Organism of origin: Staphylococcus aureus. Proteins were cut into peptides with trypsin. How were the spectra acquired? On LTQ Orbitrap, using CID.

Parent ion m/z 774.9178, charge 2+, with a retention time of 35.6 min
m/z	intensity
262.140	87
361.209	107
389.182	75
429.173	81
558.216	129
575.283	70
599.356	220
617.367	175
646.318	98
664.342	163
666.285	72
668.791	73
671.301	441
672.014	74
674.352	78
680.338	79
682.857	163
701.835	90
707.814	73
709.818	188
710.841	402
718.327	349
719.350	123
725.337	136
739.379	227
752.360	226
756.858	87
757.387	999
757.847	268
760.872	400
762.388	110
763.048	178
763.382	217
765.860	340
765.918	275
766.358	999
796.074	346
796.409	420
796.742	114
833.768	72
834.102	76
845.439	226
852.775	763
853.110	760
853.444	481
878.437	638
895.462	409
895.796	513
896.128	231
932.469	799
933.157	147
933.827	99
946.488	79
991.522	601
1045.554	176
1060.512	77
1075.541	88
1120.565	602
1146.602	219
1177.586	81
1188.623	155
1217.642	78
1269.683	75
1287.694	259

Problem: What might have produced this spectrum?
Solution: ALFATLSNQELVDK (confidence 0.99)

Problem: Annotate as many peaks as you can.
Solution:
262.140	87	y2
361.209	107	y3
389.182	75	?
429.173	81	?
558.216	129	?
575.283	70	?
599.356	220	b6-H2O
617.367	175	b6
646.318	98	?
664.342	163	?
666.285	72	?
668.791	73	?
671.301	441	?
672.014	74	?
674.352	78	?
680.338	79	?
682.857	163	y12++
701.835	90	?
707.814	73	?
709.818	188	?
710.841	402	?
718.327	349	?
719.350	123	?
725.337	136	?
739.379	227	?
752.360	226	?
756.858	87	?
757.387	999	?
757.847	268	?
760.872	400	?
762.388	110	?
763.048	178	?
763.382	217	?
765.860	340	?
765.918	275	parent-H2O++
766.358	999	?
796.074	346	?
796.409	420	?
796.742	114	?
833.768	72	?
834.102	76	?
845.439	226	y7
852.775	763	?
853.110	760	?
853.444	481	?
878.437	638	?
895.462	409	?
895.796	513	?
896.128	231	?
932.469	799	y8
933.157	147	?
933.827	99	?
946.488	79	?
991.522	601	?
1045.554	176	y9
1060.512	77	?
1075.541	88	b10
1120.565	602	?
1146.602	219	y10
1177.586	81	?
1188.623	155	b11
1217.642	78	y11
1269.683	75	b12-H2O
1287.694	259	b12

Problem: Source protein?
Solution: Arginine deiminase (arcA, A0A641A7G4), residues 108 to 121.

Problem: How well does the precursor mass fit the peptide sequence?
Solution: The m/z should be 774.9170 in theory, so the error is +1.0 ppm.

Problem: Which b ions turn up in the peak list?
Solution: b6, b10, b11 and b12.

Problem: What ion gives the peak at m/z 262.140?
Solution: m/z: 262.140 | Ion: y2 | Description: the last 2 residues (DK), charge 1+